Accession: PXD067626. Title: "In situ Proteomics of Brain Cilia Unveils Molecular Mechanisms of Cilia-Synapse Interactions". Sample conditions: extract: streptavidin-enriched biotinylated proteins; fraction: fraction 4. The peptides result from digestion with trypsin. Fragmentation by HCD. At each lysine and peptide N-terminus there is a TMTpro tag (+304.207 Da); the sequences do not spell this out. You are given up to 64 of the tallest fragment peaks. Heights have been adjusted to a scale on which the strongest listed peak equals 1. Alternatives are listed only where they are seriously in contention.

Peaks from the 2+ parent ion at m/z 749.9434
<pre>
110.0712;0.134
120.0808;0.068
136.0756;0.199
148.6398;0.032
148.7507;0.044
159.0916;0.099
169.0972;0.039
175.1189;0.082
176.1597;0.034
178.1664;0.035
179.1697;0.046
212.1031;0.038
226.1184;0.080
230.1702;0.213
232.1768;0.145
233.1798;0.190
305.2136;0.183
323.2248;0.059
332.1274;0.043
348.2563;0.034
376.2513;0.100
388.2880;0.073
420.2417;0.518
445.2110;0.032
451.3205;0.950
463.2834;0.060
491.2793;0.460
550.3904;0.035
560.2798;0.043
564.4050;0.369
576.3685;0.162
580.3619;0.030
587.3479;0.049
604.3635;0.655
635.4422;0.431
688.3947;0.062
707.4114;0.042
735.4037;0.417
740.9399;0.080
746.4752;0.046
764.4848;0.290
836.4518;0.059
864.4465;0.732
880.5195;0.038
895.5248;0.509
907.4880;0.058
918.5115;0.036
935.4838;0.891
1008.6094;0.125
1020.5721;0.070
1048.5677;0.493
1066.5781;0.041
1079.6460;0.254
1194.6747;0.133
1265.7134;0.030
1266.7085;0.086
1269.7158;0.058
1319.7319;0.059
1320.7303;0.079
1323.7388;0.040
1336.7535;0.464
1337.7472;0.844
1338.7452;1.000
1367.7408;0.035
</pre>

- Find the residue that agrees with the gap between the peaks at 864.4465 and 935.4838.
  The gap amounts to 71.0373; the matching residue is alanine (A) at residue mass 71.0371.

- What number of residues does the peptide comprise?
  Its length is 8 residues.

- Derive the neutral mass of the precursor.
  First m/z − 1.00728, then × 2: 1497.872 Da.

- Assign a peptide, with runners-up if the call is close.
  1) DAIMEAIK 99%

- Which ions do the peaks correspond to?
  {"y1": 451.32, "y2": 564.41, "y3": 635.44, "y4": 764.48, "y5": 895.52, "y6": 1008.61, "y7": 1079.65, "b1": 420.24, "b2": 491.28, "b3": 604.36, "b4": 735.40, "b5": 864.45, "b6": 935.48, "b7": 1048.57, "y4-H2O": 746.48, "a2": 463.28, "a3": 576.37, "a4": 707.41, "a5": 836.45, "a6": 907.49, "a7": 1020.57, "prec-H2O++": 740.94, "internal-MEA": 332.13, "internal-AIME": 445.21, "tag ion": 305.21}

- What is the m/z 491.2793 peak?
  m/z: 491.2793 | Ion: b2 | Description: the first 2 residues (DA), charge 1+

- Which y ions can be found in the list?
  y1, y2, y3, y4, y5, y6 and y7.

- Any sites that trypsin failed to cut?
  No, none.

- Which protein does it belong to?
  Propionyl-CoA carboxylase alpha chain, mitochondrial (Pcca, Q91ZA3), residues 121 to 128.